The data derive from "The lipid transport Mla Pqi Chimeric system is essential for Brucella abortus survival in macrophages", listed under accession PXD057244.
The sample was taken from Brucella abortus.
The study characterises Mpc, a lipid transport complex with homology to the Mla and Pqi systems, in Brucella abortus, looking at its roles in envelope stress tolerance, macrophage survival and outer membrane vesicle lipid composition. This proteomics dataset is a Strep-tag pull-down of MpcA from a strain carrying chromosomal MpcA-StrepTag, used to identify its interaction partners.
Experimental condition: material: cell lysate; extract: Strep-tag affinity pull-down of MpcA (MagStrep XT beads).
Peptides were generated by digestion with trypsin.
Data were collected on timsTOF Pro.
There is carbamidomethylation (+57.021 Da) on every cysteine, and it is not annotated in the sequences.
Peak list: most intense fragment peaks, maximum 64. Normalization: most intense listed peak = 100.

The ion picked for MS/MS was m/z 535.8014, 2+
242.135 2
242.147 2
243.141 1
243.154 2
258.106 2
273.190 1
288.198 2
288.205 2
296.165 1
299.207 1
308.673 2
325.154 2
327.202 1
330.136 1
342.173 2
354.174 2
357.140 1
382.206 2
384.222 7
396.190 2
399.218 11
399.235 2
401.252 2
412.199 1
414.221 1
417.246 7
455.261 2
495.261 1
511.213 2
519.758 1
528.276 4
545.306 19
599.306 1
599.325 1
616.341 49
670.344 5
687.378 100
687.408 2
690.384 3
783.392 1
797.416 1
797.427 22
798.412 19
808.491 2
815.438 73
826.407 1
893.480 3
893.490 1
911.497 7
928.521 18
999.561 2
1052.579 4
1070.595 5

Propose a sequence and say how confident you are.
AAIQAAQELR
Certainty: secure

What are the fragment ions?
258.106 int. QE | 288.205 y2 | 308.673 y5^2 | 384.222 b4 | 399.218 y7-18^2 | 399.235 y3-18 | 417.246 y3 | 455.261 b5 | 528.276 y4-17 | 545.306 y4 | 599.306 y5-17 | 616.341 y5 | 670.344 y6-17 | 687.378 y6 | 783.392 b8 | 797.427 y7-18 | 798.412 y7-17 | 815.438 y7 | 911.497 y8-17 | 928.521 y8 | 999.561 y9 | 1070.595 precursor

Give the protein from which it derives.
L-ornithine N(alpha)-acyltransferase (olsB, Q2YNY9), residues 35 to 44.

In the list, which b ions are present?
b4, b5 and b8.

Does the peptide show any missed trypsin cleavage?
None present.